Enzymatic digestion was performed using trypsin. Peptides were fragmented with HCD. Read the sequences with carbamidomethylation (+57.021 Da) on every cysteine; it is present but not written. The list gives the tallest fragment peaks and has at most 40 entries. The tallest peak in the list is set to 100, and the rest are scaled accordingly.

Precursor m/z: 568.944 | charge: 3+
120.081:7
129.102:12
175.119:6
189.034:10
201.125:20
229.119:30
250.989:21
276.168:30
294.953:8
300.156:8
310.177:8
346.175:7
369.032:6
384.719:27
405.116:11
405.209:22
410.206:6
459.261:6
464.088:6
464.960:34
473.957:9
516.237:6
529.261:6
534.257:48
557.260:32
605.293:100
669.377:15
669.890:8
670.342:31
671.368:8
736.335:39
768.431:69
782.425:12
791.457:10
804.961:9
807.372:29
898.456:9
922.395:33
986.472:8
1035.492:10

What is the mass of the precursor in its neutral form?
The neutral mass is 1703.810 Da, from (m/z − 1.00728) × 3.

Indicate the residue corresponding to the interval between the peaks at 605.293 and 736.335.
The difference is 131.042, which corresponds to methionine (M), residue mass 131.040.

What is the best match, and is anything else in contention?
  VEEQAILDAMAEETR - 99%

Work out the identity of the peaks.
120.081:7 unknown
129.102:12 unknown
175.119:6 y1
189.034:10 unknown
201.125:20 a2
229.119:30 b2
250.989:21 unknown
276.168:30 y2
294.953:8 unknown
300.156:8 internal-LDA
310.177:8 unknown
346.175:7 unknown
369.032:6 unknown
384.719:27 unknown
405.116:11 unknown
405.209:22 y3
410.206:6 unknown
459.261:6 unknown
464.088:6 unknown
464.960:34 unknown
473.957:9 unknown
516.237:6 y4-H2O
529.261:6 a5
534.257:48 y4
557.260:32 b5
605.293:100 y5
669.377:15 unknown
669.890:8 unknown
670.342:31 b6
671.368:8 unknown
736.335:39 y6
768.431:69 unknown
782.425:12 unknown
791.457:10 unknown
804.961:9 unknown
807.372:29 y7
898.456:9 b8
922.395:33 y8
986.472:8 unknown
1035.492:10 y9